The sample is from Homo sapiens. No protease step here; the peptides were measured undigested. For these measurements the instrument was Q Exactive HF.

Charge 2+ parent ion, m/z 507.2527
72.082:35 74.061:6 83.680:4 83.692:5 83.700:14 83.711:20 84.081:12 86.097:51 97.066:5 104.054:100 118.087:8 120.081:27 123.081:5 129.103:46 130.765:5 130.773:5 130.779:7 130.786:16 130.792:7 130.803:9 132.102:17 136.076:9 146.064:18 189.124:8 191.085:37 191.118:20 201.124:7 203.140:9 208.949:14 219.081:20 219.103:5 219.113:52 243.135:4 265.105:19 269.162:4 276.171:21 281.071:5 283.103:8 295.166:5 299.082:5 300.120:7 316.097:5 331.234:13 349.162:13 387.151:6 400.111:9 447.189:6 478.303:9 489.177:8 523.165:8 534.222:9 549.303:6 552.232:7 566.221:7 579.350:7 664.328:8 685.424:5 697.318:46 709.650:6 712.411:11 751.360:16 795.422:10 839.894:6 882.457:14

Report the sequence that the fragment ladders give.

The uncharged mass of the precursor at m/z 507.2527 (2+) is 1012.491 Da.

y-ion ladder, read starting at the C-terminus, from H2O plus a proton (19.018):
y1 132.102: +113.084 = L/I
y2 203.140: +71.038 = A
y3 331.234: +128.094 = K
y4 478.303: +147.069 = F
y5 579.350: +101.047 = T
y7 795.422: +216.072 = a mass that would fit D + T, or E + S
y8 882.457: +87.035 = S
The whole peptide (MH+) lies 131.04 above the last y ion, matching M

Result: MS(216.072 Da)TFKAL, incomplete where a mass is shown. Leu and Ile weigh the same, so both are written L.

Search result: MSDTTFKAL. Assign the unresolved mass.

The gap of 216.072 is DT, calculated 216.075.
Its calculated mass is 1012.490 Da, and the precursor gives 1012.491.

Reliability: 99%
Annotated peaks:
m/z 132.102: y1
m/z 203.140: y2
m/z 331.234: y3
m/z 478.303: y4
m/z 579.350: y5
m/z 795.422: y7
m/z 882.457: y8
m/z 219.081: b2
m/z 316.097: b3-H2O
m/z 191.085: a2
m/z 74.061: immonium T
m/z 84.081: immonium K-NH3
m/z 86.097: immonium L/I
m/z 104.054: immonium M
m/z 120.081: immonium F